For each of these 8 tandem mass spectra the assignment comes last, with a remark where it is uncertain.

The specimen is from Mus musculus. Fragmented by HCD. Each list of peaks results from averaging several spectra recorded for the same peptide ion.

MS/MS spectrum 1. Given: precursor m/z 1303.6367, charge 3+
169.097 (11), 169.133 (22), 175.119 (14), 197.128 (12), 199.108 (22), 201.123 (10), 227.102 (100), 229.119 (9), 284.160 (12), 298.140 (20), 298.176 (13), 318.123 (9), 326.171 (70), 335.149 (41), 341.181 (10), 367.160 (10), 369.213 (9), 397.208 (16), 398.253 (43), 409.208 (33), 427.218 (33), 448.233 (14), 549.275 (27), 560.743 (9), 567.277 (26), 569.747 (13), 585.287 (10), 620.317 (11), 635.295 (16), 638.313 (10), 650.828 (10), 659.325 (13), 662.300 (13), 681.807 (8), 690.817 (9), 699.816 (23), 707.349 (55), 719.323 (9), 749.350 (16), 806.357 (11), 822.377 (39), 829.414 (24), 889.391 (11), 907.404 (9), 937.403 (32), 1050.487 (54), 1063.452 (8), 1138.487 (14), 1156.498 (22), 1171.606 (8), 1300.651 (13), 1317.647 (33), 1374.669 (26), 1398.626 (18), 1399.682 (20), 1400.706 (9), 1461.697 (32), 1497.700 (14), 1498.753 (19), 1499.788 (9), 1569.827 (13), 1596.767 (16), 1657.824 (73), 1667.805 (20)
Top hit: (+144.10)-LAS(+79.97)PSGSTSSGLEVVAPEVTSAPVSGPGILDDSATIC(+57.02)R, 0.99
Modified residues: an iTRAQ 4-plex tag on the N-terminus, phosphorylation on S3 and carbamidomethylation on C37; Theoretical neutral mass: 3907.8884 Da; Cleavages seen: 18 of 37; Protein: Transcription intermediary factor 1-beta (Trim28, Q62318)
Fragment annotation:
175.12 → y1
335.15 → y2
448.23 → y3
549.28 → y4
620.32 → y5
707.35 → y6
822.38 → y7
937.40 → y8
1050.49 → y9
1317.65 → y12
659.33 → y12^2
1374.67 → y13
1461.70 → y14
1657.82 → y16
829.41 → y16^2
1156.50 → b11
1398.63 → b13
1497.70 → b14
1596.77 → b15
1667.81 → b16
318.12 → y2-NH3
398.25 → b3-H3PO4
662.30 → b5-H2O
719.32 → b6-H2O
806.36 → b7-H2O
907.40 → b8-H2O
1138.49 → b11-H2O
1171.61 → b12-H3PO4
1300.65 → b13-H3PO4
1569.83 → b16-H3PO4
169.10 → int. AP
169.13 → int. PV-CO
197.13 → int. PV
199.11 → int. PE-CO
201.12 → int. VT
227.10 → int. PE
229.12 → int. EV
284.16 → int. PVS
298.14 → int. APE
326.17 → int. PEV
341.18 → int. PVSG
397.21 → int. VAPE
427.22 → int. PEVT
585.29 → int. PEVTSA

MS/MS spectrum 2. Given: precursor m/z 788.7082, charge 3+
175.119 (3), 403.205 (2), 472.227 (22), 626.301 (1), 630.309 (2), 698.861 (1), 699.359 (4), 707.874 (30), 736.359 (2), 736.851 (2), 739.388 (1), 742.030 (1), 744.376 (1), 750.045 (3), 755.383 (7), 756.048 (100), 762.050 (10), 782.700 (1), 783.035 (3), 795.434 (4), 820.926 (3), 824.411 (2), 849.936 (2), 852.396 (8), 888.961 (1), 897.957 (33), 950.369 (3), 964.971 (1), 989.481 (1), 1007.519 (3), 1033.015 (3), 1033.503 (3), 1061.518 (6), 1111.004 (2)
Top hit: (+144.10)-GSGGS(+79.97)PGPEPPGRPDGSSLLYR, 0.90
Modified residues: an iTRAQ 4-plex tag on the N-terminus and phosphorylation on S5; Theoretical neutral mass: 2363.1029 Da; Cleavages seen: 7 of 21; Protein: Hypermethylated in cancer 1 protein (Hic1, Q9R1Y5)
Fragment annotation:
175.12 → y1
795.43 → y7
1007.52 → y9
707.87 → y13^2
820.93 → y15^2
897.96 → y17^2
403.21 → b4
950.37 → b9
699.36 → y13-NH3^2
888.96 → y17-H2O^2
1033.02 → y21-H3PO4^2
472.23 → b5-H3PO4
626.30 → b7-H3PO4
852.40 → b9-H3PO4
630.31 → b13-H3PO4^2
736.36 → b15-H3PO4^2
756.05 → precursor-H3PO4^3
782.70 → precursor-H2O^3
783.04 → precursor-NH3^3
736.85 → b15-H3PO4^2+i
1033.50 → y21-H3PO4^2+i

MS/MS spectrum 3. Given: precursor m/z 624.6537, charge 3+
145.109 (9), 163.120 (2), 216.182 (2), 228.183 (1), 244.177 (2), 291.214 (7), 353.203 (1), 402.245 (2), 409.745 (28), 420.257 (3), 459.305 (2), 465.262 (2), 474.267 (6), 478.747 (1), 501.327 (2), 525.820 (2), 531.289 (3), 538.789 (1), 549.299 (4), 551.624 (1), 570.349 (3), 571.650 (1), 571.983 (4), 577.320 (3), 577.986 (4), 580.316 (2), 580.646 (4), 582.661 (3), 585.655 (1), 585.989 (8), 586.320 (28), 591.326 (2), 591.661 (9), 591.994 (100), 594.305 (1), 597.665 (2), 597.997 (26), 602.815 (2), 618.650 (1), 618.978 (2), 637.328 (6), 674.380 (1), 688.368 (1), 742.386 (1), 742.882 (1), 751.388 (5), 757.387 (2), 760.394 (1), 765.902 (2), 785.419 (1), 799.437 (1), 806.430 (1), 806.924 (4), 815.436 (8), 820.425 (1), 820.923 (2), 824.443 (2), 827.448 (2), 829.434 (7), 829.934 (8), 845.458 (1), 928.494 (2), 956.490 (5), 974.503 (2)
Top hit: (+144.10)-VTRS(+79.97)QEELREEK(+144.10), 0.95
Modified residues: an iTRAQ 4-plex tag on the N-terminus, phosphorylation on S4 and an iTRAQ 4-plex tag on K12; Theoretical neutral mass: 1870.9393 Da; Cleavages seen: 10 of 11; Protein: Afadin (Afdn, Q9QZQ1)
Fragment annotation:
291.21 → y1
420.26 → y2
549.30 → y3
353.20 → y4^2
409.75 → y5^2
474.27 → y6^2
538.79 → y7^2
602.82 → y8^2
244.18 → b1
501.33 → b3
402.25 → y2-H2O
531.29 → y3-H2O
688.37 → y4-NH3
465.26 → y6-H2O^2
594.31 → y8-NH3^2
637.33 → y9-H3PO4^2
765.90 → y11-H3PO4^2
570.35 → b4-H3PO4
827.45 → b6-H3PO4
956.49 → b7-H3PO4
478.75 → b7-H3PO4^2
742.39 → b11-H3PO4^2
216.18 → a1
591.99 → precursor-H3PO4^3
618.65 → precursor-H2O^3
618.98 → precursor-NH3^3
145.11 → whole tag
742.88 → b11-H3PO4^2+i

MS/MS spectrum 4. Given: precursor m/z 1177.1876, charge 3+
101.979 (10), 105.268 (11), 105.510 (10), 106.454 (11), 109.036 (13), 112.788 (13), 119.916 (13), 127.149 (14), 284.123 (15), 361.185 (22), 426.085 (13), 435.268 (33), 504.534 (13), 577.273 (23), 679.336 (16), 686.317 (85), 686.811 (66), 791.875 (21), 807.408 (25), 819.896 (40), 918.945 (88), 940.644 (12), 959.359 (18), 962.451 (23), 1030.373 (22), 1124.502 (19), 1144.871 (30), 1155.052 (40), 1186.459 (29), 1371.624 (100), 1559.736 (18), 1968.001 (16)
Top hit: (+144.10)-TDSFS(+79.97)NTASSPDATSPTGPLPSDQHQEDSGK(+144.10), 0.40; alternatively (+144.10)-TDS(+79.97)FSNTASSPDATSPTGPLPSDQHQEDSGK(+144.10), 0.30; alternatively (+144.10)-TDSFSNTASS(+79.97)PDATSPTGPLPSDQHQEDSGK(+144.10), 0.05
Fragment annotation for the first candidate:
435.27 → y3
679.34 → y5
1371.62 → y11
686.32 → y11^2
819.90 → y14^2
918.95 → y16^2
962.45 → y17^2
361.19 → b2
577.27 → b4-H2O
959.36 → b7-H2O
1124.50 → b10-H3PO4
284.12 → int. PDA
686.81 → y11^2+i

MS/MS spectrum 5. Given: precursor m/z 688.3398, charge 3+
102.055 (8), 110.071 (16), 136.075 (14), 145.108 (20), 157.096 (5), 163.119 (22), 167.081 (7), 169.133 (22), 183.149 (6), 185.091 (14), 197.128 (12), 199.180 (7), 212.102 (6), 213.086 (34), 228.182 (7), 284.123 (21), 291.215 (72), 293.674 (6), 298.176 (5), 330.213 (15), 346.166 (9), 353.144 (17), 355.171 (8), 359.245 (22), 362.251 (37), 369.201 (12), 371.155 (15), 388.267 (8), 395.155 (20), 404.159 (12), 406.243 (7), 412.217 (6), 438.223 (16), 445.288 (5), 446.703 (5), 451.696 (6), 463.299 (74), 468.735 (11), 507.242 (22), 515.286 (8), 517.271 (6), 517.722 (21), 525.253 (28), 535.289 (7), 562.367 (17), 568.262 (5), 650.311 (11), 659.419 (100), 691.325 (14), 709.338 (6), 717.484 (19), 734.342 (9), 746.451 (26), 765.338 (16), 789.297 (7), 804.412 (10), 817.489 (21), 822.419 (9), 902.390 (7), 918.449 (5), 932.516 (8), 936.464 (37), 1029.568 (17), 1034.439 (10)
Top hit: (+144.10)-SHSS(+79.97)PSLNPDASPVTAK(+144.10), 0.55; alternatively (+144.10)-SHS(+79.97)SPSLNPDASPVTAK(+144.10), 0.40
Protein: PH and SEC7 domain-containing protein 3 (Psd3, Q2PFD7)
Fragment annotation for the first candidate:
291.22 → y1
362.25 → y2
463.30 → y3
562.37 → y4
659.42 → y5
330.21 → y5^2
746.45 → y6
817.49 → y7
932.52 → y8
1029.57 → y9
515.29 → y9^2
369.20 → b2
404.16 → b6^2
1034.44 → b8
517.72 → b8^2
445.29 → y3-H2O
438.22 → b3-H2O
525.25 → b4-H3PO4
709.34 → b6-H3PO4
789.30 → b6-H2O
355.17 → b6-H3PO4^2
395.16 → b6-H2O^2
822.42 → b7-H3PO4
902.39 → b7-H2O
451.70 → b7-H2O^2
936.46 → b8-H3PO4
468.74 → b8-H3PO4^2
157.10 → int. PS-CO
167.08 → int. PS-H2O
169.13 → int. PV-CO
185.09 → int. PS
197.13 → int. PV
212.10 → int. NP
213.09 → int. PD
284.12 → int. PDA
298.18 → int. PSL
371.16 → int. PDAS
412.22 → int. PSLN
110.07 → imm H
145.11 → whole tag

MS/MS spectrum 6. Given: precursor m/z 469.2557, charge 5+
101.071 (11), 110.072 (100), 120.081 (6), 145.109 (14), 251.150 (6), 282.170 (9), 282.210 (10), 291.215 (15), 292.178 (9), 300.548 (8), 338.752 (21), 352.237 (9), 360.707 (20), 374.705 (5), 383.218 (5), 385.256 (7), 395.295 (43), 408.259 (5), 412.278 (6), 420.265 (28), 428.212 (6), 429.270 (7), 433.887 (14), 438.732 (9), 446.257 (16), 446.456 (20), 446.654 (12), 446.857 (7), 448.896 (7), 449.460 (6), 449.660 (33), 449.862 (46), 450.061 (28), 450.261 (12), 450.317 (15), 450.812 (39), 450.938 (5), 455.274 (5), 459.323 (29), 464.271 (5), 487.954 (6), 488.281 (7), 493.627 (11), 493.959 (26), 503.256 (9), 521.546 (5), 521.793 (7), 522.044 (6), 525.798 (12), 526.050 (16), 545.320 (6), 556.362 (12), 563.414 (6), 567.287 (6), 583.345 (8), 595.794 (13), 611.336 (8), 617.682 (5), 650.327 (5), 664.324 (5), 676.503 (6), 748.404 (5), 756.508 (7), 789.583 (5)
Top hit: (+144.10)-HIS(+79.97)FHQEQGHQLLK(+144.10)K(+144.10), 0.99
Modified residues: an iTRAQ 4-plex tag on the N-terminus, phosphorylation on S3, an iTRAQ 4-plex tag on K14 and an iTRAQ 4-plex tag on K15; Theoretical neutral mass: 2341.2422 Da; Cleavages seen: 9 of 14; Protein: Thiopurine S-methyltransferase (Tpmt, O55060)
Fragment annotation:
291.22 → y1
563.41 → y2
282.21 → y2^2
676.50 → y3
338.75 → y3^2
789.58 → y4
395.30 → y4^2
459.32 → y5^2
352.24 → y6^3
556.36 → y7^2
545.32 → y11^3
282.17 → b1
450.81 → y5-NH3^2
464.27 → b3-H3PO4
611.34 → b4-H3PO4
748.40 → b5-H3PO4
374.71 → b5-H3PO4^2
438.73 → b6-H3PO4^2
503.26 → b7-H3PO4^2
567.29 → b8-H3PO4^2
595.79 → b9-H3PO4^2
664.32 → b10-H3PO4^2
449.66 → precursor-H3PO4^5
101.07 → imm Q
110.07 → imm H
120.08 → imm F
145.11 → whole tag
449.86 → precursor-H3PO4^5+i
450.06 → precursor-H3PO4^5+2i
450.26 → precursor-H3PO4^5+3i

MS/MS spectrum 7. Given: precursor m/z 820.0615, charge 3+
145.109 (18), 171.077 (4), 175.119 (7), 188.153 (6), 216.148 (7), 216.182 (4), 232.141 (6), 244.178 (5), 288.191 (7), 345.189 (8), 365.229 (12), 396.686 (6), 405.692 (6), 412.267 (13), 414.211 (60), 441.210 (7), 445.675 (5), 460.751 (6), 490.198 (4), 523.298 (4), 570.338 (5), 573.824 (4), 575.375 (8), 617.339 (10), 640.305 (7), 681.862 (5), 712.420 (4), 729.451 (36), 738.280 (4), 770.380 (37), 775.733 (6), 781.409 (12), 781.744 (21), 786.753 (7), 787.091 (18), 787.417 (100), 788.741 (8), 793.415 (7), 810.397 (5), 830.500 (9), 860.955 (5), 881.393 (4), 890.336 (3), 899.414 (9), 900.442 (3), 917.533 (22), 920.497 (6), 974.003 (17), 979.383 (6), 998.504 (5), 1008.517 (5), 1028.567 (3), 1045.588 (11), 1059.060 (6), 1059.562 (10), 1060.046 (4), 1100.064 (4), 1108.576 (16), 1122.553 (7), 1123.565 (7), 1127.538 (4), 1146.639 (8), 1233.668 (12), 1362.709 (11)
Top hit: (+144.10)-AES(+79.97)PETSAVESTQSTPQK(+144.10)GR, 0.99
Modified residues: an iTRAQ 4-plex tag on the N-terminus, phosphorylation on S3 and an iTRAQ 4-plex tag on K18; Theoretical neutral mass: 2457.1628 Da; Cleavages seen: 13 of 19; Protein: Sister chromatid cohesion protein PDS5 homolog B (Pds5b, Q4VA53)
Fragment annotation:
175.12 → y1
232.14 → y2
729.45 → y5
365.23 → y5^2
830.50 → y6
917.53 → y7
1045.59 → y8
523.30 → y8^2
1146.64 → y9
573.82 → y9^2
1233.67 → y10
617.34 → y10^2
1362.71 → y11
681.86 → y11^2
860.96 → y15^2
974.00 → y17^2
216.15 → b1
345.19 → b2
738.28 → b5
712.42 → y5-NH3
1028.57 → y8-NH3
1008.52 → y18-H3PO4^2
414.21 → b3-H3PO4
640.31 → b5-H3PO4
979.38 → b8-H2O
998.50 → b9-H3PO4
1127.54 → b10-H3PO4
188.15 → a1
145.11 → whole tag

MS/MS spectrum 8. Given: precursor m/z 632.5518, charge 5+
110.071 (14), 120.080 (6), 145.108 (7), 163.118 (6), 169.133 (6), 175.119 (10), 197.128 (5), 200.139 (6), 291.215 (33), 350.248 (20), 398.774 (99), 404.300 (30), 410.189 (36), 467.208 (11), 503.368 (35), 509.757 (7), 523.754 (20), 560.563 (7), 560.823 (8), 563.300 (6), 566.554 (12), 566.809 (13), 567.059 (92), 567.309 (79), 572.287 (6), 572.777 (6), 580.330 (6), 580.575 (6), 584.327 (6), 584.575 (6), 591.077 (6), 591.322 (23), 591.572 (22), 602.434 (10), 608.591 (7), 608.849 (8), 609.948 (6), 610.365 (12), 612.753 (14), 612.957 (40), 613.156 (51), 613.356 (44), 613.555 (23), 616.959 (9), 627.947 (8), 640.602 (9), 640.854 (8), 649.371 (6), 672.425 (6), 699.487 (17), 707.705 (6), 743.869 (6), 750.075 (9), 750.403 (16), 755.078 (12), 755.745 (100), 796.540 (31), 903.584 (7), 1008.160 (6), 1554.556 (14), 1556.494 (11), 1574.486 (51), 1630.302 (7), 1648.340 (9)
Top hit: (+144.10)-SSNRDDNLPLTEAVRPK(+144.10)T(+79.97)PPVVIK(+144.10), 0.80; alternatively (+144.10)-SSNRDDNLPLT(+79.97)EAVRPK(+144.10)TPPVVIK(+144.10), 0.05
Protein: Synapse-associated protein 1 (Syap1, Q9D5V6)
Fragment annotation for the first candidate:
291.22 → y1
404.30 → y2
503.37 → y3
602.43 → y4
699.49 → y5
350.25 → y5^2
796.54 → y6
398.77 → y6^2
410.19 → b6^2
467.21 → b7^2
523.75 → b8^2
743.87 → b12^2
612.96 → precursor-H3PO4^5
145.11 → whole tag
613.16 → precursor-H3PO4^5+i
613.36 → precursor-H3PO4^5+2i
613.56 → precursor-H3PO4^5+3i